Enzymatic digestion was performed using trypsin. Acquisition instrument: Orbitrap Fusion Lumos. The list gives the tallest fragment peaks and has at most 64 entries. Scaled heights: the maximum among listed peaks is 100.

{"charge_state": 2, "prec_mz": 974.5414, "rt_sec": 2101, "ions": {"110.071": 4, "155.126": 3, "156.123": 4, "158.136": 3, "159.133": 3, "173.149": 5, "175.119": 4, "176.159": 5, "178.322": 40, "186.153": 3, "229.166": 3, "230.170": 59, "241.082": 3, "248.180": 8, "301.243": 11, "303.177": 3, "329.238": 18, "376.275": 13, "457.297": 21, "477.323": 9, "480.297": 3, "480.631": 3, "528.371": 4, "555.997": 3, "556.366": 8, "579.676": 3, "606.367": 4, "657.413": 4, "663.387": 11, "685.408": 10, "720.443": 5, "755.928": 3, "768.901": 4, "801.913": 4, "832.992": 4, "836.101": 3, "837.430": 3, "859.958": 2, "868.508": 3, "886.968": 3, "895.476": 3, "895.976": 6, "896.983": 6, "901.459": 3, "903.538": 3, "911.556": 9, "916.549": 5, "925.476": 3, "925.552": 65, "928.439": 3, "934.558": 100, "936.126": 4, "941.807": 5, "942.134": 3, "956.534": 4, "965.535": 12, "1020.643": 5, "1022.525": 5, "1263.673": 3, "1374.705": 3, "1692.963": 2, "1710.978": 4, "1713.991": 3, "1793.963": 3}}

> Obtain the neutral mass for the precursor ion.
Result 1947.068 Da; calc: (m/z − 1.00728) × 2.

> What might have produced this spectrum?
[TMT6plex]-VQVEY[Phospho]K[TMT6plex]GETK[TMT6plex]
Confidence: 0.99
Not ruled out: none in contention

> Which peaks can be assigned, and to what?
376.275,y1
477.323,y2
606.367,y3
663.387,y4
1020.643,y5
1263.673,y6
329.238,b1
457.297,b2
556.366,b3
685.408,b4
928.439,b5
1374.705,y7-H2O
801.913,y9-NH3 2+
301.243,a1
528.371,a3
657.413,a4
925.552,p-H3PO4 2+
965.535,p-H2O 2+
230.170,cleaved tag

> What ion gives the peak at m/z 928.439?
The ion at m/z 928.439 is b5, corresponding to the first 5 residues (VQVEY), charge 1+.

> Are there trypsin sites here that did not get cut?
1, C-terminal to K6.

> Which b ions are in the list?
b1, b2, b3, b4 and b5.